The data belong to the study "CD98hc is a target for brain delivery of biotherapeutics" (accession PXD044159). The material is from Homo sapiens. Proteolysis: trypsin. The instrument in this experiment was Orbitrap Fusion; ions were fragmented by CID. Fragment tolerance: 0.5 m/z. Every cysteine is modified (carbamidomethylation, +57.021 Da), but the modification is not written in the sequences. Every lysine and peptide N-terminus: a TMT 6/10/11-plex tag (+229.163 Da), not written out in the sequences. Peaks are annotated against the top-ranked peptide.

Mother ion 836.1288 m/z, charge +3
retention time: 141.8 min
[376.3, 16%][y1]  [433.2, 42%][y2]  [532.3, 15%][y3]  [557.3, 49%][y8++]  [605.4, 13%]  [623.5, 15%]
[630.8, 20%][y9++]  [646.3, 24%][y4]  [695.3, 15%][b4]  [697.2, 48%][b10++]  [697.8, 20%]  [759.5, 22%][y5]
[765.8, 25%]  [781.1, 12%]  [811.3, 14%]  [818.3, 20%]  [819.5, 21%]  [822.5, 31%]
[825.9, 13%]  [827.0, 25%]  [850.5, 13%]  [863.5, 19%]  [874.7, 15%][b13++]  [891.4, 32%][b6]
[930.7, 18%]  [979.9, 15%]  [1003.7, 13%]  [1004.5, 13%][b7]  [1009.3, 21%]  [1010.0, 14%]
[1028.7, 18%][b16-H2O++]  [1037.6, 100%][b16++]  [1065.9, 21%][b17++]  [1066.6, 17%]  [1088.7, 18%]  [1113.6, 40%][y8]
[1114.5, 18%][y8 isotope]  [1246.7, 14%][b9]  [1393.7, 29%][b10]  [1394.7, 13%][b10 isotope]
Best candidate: NSYTPVLNQFPQELNVGK, 99%
Elemental formula: C108[13C]8H182N26[15N]2O33
Intensity explained: 61%
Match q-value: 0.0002
Protein's organism: Homo sapiens
Observed mass: 2505.365 Da